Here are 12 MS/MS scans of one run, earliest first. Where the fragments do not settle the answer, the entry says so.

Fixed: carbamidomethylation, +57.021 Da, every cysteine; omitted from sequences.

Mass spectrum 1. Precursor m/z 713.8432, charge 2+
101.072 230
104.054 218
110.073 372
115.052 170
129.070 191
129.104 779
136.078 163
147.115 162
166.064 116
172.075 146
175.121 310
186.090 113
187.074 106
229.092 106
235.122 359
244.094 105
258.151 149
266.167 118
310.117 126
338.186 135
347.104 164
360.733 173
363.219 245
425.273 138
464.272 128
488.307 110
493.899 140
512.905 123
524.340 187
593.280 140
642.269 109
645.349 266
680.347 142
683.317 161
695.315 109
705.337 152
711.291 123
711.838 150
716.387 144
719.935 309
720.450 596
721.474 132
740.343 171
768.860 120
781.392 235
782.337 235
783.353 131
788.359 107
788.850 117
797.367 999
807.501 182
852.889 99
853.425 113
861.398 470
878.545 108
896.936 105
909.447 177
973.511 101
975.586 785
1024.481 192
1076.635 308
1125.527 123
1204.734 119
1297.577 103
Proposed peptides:
1. ACDLNHAPCIQK | fair
Observed mass: 1425.672 Da
Peaks accounted for: 147.115 = y1; 645.349 = y5; 716.387 = y6; 347.104 = b3; 711.291 = b6; 782.337 = b7; 129.104 = y1-H2O; 258.151 = y2-NH3; 705.337 = parent-NH3^2; 101.072 = Q immonium; 110.073 = H immonium

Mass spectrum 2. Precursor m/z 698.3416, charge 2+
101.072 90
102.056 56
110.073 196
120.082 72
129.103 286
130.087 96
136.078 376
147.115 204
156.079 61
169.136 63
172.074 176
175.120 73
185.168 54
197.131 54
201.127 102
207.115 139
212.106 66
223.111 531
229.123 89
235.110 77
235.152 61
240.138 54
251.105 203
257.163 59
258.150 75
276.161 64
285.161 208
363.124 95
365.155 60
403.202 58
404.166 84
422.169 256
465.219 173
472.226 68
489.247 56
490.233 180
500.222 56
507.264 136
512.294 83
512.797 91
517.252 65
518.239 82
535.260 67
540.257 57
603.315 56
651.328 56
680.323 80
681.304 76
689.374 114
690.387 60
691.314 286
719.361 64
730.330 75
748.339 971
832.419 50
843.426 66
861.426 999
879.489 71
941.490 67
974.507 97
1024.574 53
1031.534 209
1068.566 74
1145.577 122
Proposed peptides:
1. SYNGILGPECGTK | firm
Formula: C59H94N16O21S | Precursor error: +13.3 ppm | Share of listed intensity explained: 66% | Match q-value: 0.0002 | Observed mass: 1394.669 Da
Peaks accounted for: 147.115 = y1; 465.219 = y4; 691.314 = y6; 748.339 = y7; 861.426 = y8; 974.507 = y9; 1031.534 = y10; 1145.577 = y11; 251.105 = b2; 365.155 = b3; 422.169 = b4; 535.260 = b5; 129.103 = y1-H2O; 130.087 = y1-NH3; 730.330 = y7-H2O; 843.426 = y8-H2O; 507.264 = y10-H2O^2; 404.166 = b4-H2O; 517.252 = b5-H2O; 518.239 = b5-NH3; 223.111 = a2; 172.074 = int. NG; 285.161 = int. NGI; 102.056 = E immonium; 136.078 = Y immonium

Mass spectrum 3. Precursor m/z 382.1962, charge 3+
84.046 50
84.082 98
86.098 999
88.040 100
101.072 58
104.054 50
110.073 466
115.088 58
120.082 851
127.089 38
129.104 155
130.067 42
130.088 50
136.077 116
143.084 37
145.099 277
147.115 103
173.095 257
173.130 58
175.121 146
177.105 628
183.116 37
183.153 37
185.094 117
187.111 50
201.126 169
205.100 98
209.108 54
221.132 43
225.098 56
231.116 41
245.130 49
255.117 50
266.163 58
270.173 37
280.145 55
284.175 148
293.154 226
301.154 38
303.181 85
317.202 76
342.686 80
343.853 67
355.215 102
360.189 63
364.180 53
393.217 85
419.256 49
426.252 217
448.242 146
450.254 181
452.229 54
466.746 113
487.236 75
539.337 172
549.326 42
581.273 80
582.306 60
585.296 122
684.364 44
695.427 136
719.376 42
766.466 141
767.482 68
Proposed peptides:
1. DPFTVHMAAR | fair
Observed mass: 1143.567 Da
Peaks accounted for: 175.121 = y1; 317.202 = y3; 448.242 = y4; 585.296 = y5; 293.154 = y5^2; 684.364 = y6; 342.686 = y6^2; 393.217 = y7^2; 466.746 = y8^2; 343.853 = y9^3; 88.040 = a1; 185.094 = a2; 582.306 = int. PFTVH; 104.054 = M immonium; 110.073 = H immonium; 120.082 = F immonium

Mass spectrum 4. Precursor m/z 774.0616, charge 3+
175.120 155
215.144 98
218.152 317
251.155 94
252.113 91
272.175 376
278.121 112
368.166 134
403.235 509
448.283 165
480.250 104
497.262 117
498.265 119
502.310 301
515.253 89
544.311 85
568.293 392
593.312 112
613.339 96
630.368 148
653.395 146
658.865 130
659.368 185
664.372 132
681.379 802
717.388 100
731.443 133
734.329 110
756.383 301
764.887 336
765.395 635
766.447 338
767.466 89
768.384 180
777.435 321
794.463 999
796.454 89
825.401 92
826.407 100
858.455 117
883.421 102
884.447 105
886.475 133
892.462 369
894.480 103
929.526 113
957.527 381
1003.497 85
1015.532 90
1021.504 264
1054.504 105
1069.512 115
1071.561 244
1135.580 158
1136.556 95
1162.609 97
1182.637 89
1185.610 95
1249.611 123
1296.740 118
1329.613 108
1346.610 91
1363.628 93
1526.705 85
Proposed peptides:
1. RPENAIIYNNNEDFQVGQAK | firm
Formula: C100H154N30O34 | Precursor error: +16.6 ppm | Share of listed intensity explained: 50% | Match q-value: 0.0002 | Observed mass: 2319.163 Da
Peaks accounted for: 218.152 = y2; 403.235 = y4; 502.310 = y5; 630.368 = y6; 777.435 = y7; 892.462 = y8; 1021.504 = y9; 1249.611 = y11; 1363.628 = y12; 1526.705 = y13; 568.293 = b5; 681.379 = b6; 794.463 = b7; 957.527 = b8; 1071.561 = b9; 1185.610 = b10; 593.312 = b10^2; 613.339 = y6-NH3; 1003.497 = y9-H2O; 1346.610 = y12-NH3; 929.526 = a8; 768.384 = parent-NH3^3

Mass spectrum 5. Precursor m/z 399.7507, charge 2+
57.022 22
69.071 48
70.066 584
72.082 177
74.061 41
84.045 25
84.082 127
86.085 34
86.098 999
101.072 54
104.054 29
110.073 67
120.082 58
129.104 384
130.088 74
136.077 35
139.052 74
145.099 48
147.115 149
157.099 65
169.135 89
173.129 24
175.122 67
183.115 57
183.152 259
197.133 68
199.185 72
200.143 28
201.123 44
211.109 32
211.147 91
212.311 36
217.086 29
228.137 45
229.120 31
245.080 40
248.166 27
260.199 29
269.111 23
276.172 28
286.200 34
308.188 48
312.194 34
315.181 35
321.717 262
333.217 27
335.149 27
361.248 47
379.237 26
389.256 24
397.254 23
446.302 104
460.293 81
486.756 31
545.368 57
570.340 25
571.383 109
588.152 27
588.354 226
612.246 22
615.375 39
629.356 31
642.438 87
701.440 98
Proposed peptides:
1. PLQALTR | good
Formula: C35H63N11O10 | Precursor error: +13.6 ppm | Share of listed intensity explained: 45% | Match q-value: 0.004 | Observed mass: 797.487 Da
Peaks accounted for: 175.122 = y1; 276.172 = y2; 389.256 = y3; 460.293 = y4; 588.354 = y5; 701.440 = y6; 211.147 = b2; 570.340 = y5-H2O; 183.152 = a2; 70.066 = P immonium; 74.061 = T immonium; 84.045 = Q-NH3 immonium; 86.098 = L/I immonium; 101.072 = Q immonium

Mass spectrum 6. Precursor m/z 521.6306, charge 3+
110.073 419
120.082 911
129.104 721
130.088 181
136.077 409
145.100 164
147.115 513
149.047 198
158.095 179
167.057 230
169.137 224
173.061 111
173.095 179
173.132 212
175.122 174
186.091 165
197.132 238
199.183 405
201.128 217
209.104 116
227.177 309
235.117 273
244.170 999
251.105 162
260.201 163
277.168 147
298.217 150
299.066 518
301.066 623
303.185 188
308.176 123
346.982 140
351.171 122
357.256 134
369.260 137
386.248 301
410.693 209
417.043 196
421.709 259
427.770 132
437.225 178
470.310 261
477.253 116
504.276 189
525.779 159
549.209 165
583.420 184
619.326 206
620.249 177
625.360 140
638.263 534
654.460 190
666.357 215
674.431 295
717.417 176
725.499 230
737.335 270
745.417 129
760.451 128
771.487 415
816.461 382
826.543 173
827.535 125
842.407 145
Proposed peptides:
1. EGHQDAVTAALLIPK | firm
Formula: C69H115N19O22 | Precursor error: +15.1 ppm | Share of listed intensity explained: 33% | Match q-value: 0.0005 | Observed mass: 1561.870 Da
Peaks accounted for: 147.115 = y1; 244.170 = y2; 357.256 = y3; 583.420 = y5; 654.460 = y6; 725.499 = y7; 826.543 = y8; 717.417 = y14^2; 638.263 = b6; 737.335 = b7; 129.104 = y1-H2O; 130.088 = y1-NH3; 549.209 = b5-H2O; 620.249 = b6-H2O; 410.693 = b8-H2O^2; 298.217 = int. ALL; 110.073 = H immonium

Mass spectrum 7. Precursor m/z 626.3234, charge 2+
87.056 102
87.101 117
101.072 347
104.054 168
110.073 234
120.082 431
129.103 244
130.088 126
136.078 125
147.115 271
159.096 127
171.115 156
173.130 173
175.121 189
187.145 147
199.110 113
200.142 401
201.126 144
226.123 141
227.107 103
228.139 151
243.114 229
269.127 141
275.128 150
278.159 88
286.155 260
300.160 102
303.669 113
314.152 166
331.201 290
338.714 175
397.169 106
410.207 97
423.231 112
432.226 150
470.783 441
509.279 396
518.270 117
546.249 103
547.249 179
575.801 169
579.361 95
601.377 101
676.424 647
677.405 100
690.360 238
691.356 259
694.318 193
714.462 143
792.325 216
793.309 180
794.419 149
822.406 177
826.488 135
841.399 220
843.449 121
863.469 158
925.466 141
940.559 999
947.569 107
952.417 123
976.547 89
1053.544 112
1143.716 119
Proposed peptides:
1. TPQMFQQLMK | good
Formula: C55H90N14O15S2 | Precursor error: +13.6 ppm | Share of listed intensity explained: 20% | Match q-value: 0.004 | Observed mass: 1250.632 Da
Peaks accounted for: 147.115 = y1; 278.159 = y2; 794.419 = y6; 925.466 = y7; 1053.544 = y8; 575.801 = y9^2; 199.110 = b2; 129.103 = y1-H2O; 130.088 = y1-NH3; 171.115 = a2; 101.072 = Q immonium; 104.054 = M immonium; 120.082 = F immonium

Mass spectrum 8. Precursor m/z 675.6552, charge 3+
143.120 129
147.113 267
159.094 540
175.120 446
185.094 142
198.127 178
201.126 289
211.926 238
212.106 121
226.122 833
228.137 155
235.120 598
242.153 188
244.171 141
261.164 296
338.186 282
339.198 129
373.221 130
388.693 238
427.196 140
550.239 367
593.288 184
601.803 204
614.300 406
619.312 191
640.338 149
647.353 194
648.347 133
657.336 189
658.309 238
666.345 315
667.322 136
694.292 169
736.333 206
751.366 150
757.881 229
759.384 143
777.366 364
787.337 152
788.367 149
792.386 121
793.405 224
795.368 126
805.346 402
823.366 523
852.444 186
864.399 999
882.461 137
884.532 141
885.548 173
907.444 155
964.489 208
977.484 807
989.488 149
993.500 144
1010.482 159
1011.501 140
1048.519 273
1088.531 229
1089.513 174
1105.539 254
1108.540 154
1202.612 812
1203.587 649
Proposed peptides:
1. HPSNNWSPQLSYFEYR | firm
Formula: C93H125N25O27 | Precursor error: +12.9 ppm | Share of listed intensity explained: 45% | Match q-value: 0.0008 | Observed mass: 2023.944 Da
Peaks accounted for: 175.120 = y1; 338.186 = y2; 614.300 = y4; 777.366 = y5; 864.399 = y6; 977.484 = y7; 1105.539 = y8; 1202.612 = y9; 601.803 = y9^2; 235.120 = b2; 550.239 = b5; 736.333 = b6; 823.366 = b7; 1088.531 = y8-NH3; 593.288 = y9-NH3^2; 805.346 = b7-H2O; 159.094 = W immonium

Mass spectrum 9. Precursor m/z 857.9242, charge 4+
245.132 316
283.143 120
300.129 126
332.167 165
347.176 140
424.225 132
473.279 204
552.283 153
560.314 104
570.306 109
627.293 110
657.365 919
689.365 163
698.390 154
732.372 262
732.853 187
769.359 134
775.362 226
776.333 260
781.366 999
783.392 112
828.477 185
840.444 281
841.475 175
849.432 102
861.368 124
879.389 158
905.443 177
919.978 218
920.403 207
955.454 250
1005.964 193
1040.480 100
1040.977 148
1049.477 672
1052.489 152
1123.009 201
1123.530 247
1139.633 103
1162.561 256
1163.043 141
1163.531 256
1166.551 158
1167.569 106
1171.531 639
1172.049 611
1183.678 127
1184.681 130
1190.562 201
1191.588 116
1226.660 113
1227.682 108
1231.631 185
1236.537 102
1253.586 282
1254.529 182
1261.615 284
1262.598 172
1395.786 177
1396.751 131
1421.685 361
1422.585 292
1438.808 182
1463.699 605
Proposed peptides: none found
Observed mass: 3427.668 Da

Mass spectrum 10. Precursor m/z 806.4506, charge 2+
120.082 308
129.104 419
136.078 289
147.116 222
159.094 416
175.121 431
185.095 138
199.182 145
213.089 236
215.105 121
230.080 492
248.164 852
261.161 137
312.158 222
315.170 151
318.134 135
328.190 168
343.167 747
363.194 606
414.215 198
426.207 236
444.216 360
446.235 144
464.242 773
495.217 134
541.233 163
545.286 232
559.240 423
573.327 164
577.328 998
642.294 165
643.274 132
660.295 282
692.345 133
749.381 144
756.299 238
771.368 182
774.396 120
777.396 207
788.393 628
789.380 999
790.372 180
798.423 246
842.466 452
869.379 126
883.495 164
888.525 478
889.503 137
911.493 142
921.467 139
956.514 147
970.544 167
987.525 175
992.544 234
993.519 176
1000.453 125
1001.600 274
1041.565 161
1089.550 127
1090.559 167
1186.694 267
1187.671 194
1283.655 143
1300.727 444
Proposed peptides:
1. DPVNGQITTIAVLDR | good
Formula: C69H118N20O24 | Precursor error: +14.8 ppm | Share of listed intensity explained: 15% | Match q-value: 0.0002 | Observed mass: 1610.887 Da
Peaks accounted for: 175.121 = y1; 888.525 = y8; 1001.600 = y9; 1186.694 = y11; 1300.727 = y12; 213.089 = b2; 312.158 = b3; 426.207 = b4; 185.095 = a2

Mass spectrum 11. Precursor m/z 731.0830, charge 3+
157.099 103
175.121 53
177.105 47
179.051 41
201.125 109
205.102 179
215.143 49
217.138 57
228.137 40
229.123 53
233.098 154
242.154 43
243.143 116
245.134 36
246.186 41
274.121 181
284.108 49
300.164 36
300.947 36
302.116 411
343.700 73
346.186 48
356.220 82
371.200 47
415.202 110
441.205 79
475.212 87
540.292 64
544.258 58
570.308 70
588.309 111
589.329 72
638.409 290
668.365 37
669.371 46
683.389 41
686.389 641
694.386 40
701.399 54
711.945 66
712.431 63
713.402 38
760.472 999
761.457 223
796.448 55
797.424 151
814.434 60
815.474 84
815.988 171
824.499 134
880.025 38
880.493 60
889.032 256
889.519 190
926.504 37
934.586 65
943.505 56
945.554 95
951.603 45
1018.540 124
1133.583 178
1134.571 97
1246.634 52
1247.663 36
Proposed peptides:
1. DWLEQPFPGAVPSLRPLLR | good
Formula: C103H159N27O26 | Precursor error: +14.7 ppm | Share of listed intensity explained: 44% | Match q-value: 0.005 | Observed mass: 2190.227 Da
Peaks accounted for: 175.121 = y1; 951.603 = y8; 638.409 = y12^2; 711.945 = y13^2; 760.472 = y14^2; 824.499 = y15^2; 889.032 = y16^2; 945.554 = y17^2; 302.116 = b2; 415.202 = b3; 934.586 = y8-NH3; 815.474 = y15-H2O^2; 815.988 = y15-NH3^2; 880.025 = y16-H2O^2; 880.493 = y16-NH3^2; 284.108 = b2-H2O; 943.505 = b17-H2O^2; 274.121 = a2; 228.137 = int. GAV

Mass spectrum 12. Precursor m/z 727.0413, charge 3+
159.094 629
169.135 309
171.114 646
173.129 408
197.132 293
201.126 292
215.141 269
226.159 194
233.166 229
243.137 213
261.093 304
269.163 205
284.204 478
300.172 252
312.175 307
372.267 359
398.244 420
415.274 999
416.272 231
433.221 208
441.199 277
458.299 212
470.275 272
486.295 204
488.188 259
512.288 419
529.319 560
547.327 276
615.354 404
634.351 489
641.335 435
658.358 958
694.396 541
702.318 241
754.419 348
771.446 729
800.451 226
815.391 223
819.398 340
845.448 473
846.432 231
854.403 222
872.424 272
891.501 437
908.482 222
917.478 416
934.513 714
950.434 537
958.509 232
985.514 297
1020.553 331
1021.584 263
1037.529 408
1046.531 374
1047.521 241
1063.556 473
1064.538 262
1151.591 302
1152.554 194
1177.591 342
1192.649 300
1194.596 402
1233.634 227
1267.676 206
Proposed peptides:
1. GIIWGEDTLMEYLENPK[Carbamyl]K | good
Formula: C98H151N23O31S | Precursor error: +16.2 ppm | Share of listed intensity explained: 50% | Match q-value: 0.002 | Observed mass: 2178.102 Da
Peaks accounted for: 415.274 = y3; 529.319 = y4; 658.358 = y5; 771.446 = y6; 934.513 = y7; 1063.556 = y8; 1194.596 = y9; 171.114 = b2; 284.204 = b3; 470.275 = b4; 872.424 = b8; 985.514 = b9; 398.244 = y3-NH3; 512.288 = y4-NH3; 641.335 = y5-NH3; 754.419 = y6-NH3; 917.478 = y7-NH3; 1046.531 = y8-NH3; 854.403 = b8-H2O; 197.132 = int. TL-H2O; 215.141 = int. TL; 243.137 = int. LE; 261.093 = int. ME; 269.163 = int. PK[Carbamyl]; 488.188 = int. WGED; 159.094 = W immonium

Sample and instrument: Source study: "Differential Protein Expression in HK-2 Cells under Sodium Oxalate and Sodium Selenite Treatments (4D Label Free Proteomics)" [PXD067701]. The specimen is from Homo sapiens. The sample: strain: HK-2; material: cells; treatment: sodium oxalate. Proteins were cut into peptides with trypsin. For these measurements the instrument was Q Exactive and fragmentation was done by HCD.